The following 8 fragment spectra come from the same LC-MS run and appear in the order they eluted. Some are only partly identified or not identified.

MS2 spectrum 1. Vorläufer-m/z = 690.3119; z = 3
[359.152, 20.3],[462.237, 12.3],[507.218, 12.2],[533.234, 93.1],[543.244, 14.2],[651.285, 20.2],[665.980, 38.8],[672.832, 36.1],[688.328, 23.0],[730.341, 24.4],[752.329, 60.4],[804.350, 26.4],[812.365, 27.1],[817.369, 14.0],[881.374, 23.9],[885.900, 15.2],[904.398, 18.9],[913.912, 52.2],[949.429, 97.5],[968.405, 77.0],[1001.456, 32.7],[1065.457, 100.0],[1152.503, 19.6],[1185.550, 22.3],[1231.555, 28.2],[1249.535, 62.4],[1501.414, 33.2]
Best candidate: SFINPSSSPSPSETENM[Oxidation]NK
P(correct): 0.90
Annotation: 651.285 y5, 752.329 y6, 881.374 y7, 968.405 y8, 1065.457 y9, 533.234 y9 2+, 1152.503 y10, 1249.535 y11, 804.350 y15 2+, 462.237 b4, 688.328 y6-CH4SO, 817.369 y7-CH4SO, 1001.456 y9-CH4SO, 1185.550 y11-CH4SO, 543.244 int PSSSPS

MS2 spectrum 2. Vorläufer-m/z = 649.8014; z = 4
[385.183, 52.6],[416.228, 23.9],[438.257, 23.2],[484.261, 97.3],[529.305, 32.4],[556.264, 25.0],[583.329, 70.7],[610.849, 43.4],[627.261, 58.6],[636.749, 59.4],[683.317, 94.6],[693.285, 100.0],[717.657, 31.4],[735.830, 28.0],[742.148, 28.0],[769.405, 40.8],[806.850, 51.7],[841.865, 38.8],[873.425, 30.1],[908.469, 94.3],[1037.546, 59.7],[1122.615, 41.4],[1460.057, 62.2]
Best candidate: no reliable match

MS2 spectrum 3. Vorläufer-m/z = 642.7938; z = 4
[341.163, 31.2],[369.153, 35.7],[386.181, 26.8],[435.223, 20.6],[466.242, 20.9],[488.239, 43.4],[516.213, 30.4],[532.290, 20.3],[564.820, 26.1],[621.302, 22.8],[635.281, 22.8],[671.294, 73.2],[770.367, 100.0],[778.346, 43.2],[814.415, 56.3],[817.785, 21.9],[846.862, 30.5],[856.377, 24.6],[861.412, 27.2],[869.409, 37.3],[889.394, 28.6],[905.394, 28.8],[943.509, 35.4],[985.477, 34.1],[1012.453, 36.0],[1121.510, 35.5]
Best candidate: no reliable match

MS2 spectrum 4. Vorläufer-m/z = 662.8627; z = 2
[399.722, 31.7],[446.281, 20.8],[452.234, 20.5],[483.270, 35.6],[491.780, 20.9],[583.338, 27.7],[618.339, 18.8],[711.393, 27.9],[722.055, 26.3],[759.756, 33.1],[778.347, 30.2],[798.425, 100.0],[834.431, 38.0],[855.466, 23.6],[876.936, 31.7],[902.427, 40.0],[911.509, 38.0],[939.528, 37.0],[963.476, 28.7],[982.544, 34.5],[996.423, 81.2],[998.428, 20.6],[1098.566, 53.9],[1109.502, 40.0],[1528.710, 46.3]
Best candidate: no peptide assigned

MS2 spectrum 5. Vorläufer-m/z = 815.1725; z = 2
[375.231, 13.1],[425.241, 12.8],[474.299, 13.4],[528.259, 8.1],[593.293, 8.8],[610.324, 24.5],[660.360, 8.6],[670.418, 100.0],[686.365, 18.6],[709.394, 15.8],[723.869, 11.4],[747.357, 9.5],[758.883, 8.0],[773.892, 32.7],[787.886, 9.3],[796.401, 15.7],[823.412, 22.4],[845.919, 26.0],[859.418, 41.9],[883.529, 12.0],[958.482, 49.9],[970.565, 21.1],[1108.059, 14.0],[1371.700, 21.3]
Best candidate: not identified

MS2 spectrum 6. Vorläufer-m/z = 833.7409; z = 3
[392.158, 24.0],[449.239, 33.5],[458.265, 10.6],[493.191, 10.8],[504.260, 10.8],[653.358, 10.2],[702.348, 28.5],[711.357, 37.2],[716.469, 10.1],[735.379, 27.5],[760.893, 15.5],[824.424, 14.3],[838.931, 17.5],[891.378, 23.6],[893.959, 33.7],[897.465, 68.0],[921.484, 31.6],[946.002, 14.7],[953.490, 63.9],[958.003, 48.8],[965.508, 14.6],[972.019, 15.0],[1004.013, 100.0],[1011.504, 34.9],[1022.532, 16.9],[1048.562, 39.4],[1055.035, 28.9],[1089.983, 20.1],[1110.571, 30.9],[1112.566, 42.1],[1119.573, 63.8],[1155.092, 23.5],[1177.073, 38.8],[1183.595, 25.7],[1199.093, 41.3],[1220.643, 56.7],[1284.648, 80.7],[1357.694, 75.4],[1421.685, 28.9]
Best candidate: FDETTTQGVVHTATNPFM[Oxidation]LAFR
P(correct): 0.90
Annotation: 897.465 y7, 449.239 y7 2+, 1011.504 y8, 1112.566 y9, 1183.595 y10, 1284.648 y11, 1421.685 y12, 711.357 y12 2+, 760.893 y13 2+, 838.931 y15 2+, 953.490 y17 2+, 1004.013 y18 2+, 493.191 b4, 1048.562 y9-CH4SO, 1220.643 y11-CH4SO, 702.348 y12-H2O 2+, 893.959 y16-H2O 2+, 921.484 y17-CH4SO 2+, 972.019 y18-CH4SO 2+

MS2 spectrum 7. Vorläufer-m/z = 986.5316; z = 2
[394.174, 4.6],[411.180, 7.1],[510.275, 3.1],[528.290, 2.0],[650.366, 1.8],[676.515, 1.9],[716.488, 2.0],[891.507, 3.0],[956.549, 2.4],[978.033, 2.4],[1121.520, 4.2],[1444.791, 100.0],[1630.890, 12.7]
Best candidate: QNVSVPEDLVQIQAYLR
P(correct): 0.90
Annotation: 650.366 y5, 891.507 y7, 1444.791 y12, 1630.890 y14, 510.275 b5-H2O, 978.033 precursor-NH3 2+

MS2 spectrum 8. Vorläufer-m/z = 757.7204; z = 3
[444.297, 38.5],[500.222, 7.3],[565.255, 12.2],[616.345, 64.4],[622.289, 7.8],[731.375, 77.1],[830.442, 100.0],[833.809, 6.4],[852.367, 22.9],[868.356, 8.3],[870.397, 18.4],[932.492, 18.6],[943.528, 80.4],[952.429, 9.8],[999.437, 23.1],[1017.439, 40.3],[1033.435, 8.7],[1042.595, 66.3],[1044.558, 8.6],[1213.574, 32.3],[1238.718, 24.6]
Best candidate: none found

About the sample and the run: The analysed material came from Arabidopsis thaliana. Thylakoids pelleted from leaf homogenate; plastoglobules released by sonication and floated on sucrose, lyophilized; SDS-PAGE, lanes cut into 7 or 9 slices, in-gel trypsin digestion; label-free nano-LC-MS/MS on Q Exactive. Recorded for this sample: strain: Col-0; time: 2.5 weeks growth; medium: soil, 16 hour photoperiod. The protease used was trypsin. Measured on Q Exactive.